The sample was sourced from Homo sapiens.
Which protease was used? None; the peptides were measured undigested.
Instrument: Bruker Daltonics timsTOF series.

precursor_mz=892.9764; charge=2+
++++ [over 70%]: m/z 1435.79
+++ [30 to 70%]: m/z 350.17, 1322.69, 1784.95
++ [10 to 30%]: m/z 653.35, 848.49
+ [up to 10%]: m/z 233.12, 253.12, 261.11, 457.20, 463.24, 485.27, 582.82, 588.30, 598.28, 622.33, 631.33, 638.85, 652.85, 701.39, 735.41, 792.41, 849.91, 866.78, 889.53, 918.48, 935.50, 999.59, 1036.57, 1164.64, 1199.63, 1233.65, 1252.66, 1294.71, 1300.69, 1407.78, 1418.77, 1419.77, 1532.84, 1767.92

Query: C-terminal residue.
Alanine, A.

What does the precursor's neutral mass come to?
1783.938 Da, obtained as 2 × (m/z − 1.00728).

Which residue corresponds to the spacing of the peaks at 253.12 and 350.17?
With a residue mass of 97.05, proline (P) matches the gap of 97.05.

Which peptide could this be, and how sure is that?
NEKIHLISTQSAIPYA
Match probability: 0.99

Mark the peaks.
  253.12 y_2
  350.17 y_3
  463.24 y_4
  485.27 b_4
  582.82 b_10++
  622.33 b_5
  652.85 b_12-H2O++
  653.35 b_12-NH3++
  735.41 b_6
  848.49 b_7
  918.48 b_8-NH3
  1036.57 b_9
  1164.64 b_10
  1233.65 b_11-H2O
  1294.71 a_12
  1300.69 y_12
  1322.69 b_12
  1407.78 a_13
  1418.77 b_13-NH3
  1435.79 b_13
  1532.84 b_14
  1784.95 parent